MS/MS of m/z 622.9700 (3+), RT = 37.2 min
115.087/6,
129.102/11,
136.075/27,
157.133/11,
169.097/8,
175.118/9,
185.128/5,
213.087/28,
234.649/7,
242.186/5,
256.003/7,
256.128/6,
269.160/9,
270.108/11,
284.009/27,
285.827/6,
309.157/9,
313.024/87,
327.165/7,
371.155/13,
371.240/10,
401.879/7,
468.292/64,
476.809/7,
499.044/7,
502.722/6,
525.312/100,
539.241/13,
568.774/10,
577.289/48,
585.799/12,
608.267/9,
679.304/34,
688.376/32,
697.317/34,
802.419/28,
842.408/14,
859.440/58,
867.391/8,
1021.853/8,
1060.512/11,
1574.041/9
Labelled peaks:
136.075: imm. Y
169.097: int(PA)
175.118: y1
213.087: int(PD)
234.649: y4++
256.128: b3
270.108: int(GPD)
327.165: int(PASA)
371.155: b4
371.240: y3
468.292: y4
525.312: y5
539.241: b6
577.289: y11-NH3++
585.799: y11++
608.267: b7-H2O
679.304: b8-H2O
688.376: y6
697.317: b8
802.419: y7
842.408: y8-NH3
859.440: y8
Proposed peptides:
1. TGPDPASAPGR(cit)GNYGPPVR | highly likely
Chemical formula: C80H123N25O27 | Intensity explained: 69% | Protein: Rabphilin-3A (RPH3A, Q9Y2J0) | Protein's organism: Homo sapiens | Observed mass: 1865.888 Da

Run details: Species: Homo sapiens. Protease for the digest: trypsin. Fragmentation by HCD.